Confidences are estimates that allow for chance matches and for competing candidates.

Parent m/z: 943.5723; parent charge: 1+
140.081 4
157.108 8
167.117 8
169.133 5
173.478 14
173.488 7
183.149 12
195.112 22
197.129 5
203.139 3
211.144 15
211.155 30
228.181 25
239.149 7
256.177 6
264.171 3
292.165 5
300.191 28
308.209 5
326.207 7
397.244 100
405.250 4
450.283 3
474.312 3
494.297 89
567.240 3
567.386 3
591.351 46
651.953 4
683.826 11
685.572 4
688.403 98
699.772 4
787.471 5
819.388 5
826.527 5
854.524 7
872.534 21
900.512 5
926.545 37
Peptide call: RVPPPPPIA (prob. 0.99)
Elemental formula: C45H74N12O10
Monoisotopic mass: 942.5651 Da
Error: -0.1 ppm
Intensity explained: 78%
Bonds covered: 8 of 8
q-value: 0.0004
Neutral mass: 942.565 Da
Fragment assignments:
167.117 int(PP-CO)
169.133 int(VP-CO)
183.149 int(PI-CO)
195.112 int(PP)
197.129 int(VP)
203.139 y2
211.144 int(PI)
228.181 a2
256.177 b2
292.165 int(PPP)
300.191 y3
397.244 y4
405.250 int(PPPI)
450.283 b4
494.297 y5
591.351 y6
688.403 y7
787.471 y8
826.527 a8
854.524 b8
926.545 precursor-NH3

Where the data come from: Material from Homo sapiens was analysed. Recorded for this sample: run type: fraction series; strain: SK-N-MC expressing HLA-A*02:01; material: cells; health: Ewing sarcoma; treatment: untreated; extract: HLA class I peptides (bb7.2 immunoprecipitation); fraction: 4. Data were acquired on peptides that had not been treated with a protease. The measurements were made on Orbitrap Fusion.